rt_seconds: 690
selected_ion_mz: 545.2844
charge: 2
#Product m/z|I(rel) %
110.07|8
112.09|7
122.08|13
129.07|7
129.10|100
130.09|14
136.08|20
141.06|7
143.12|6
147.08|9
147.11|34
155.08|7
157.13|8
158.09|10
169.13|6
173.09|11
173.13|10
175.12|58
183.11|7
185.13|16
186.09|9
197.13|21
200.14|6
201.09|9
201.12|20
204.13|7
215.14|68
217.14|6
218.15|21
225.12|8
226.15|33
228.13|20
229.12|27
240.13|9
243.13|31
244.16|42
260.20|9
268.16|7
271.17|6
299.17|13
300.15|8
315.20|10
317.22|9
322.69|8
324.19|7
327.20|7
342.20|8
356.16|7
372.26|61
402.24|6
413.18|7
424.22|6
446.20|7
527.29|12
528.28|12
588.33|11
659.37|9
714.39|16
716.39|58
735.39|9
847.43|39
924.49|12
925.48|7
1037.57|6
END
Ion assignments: [(147.11, "y1 +K"), (372.26, "y3 +PK"), (588.33, "y5 +TD"), (659.37, "y6 +A"), (716.39, "y7 +G"), (847.43, "y8 +M"), (424.22, "y8²⁺"), (243.13, "b2 +EL"), (129.10, "y1-H2O"), (130.09, "y1-NH3"), (225.12, "b2-H2O"), (356.16, "b3-H2O"), (413.18, "b4-H2O"), (215.14, "a2")]
Best candidate: ELMGATDPKK - 95%
Elemental formula: C46H80N12O16S
Calculated mass: 1088.5536 Da
Intensity explained: 42%
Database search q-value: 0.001
Neutral mass: 1088.554 Da

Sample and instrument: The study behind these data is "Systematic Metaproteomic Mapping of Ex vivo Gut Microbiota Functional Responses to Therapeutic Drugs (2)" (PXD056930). Sample conditions: organism: human gut metagenome; material: feces (ex vivo cultured gut microbiota). Protein digestion was performed with trypsin. Spectra from Orbitrap Exploris 480, fragmentation method HCD.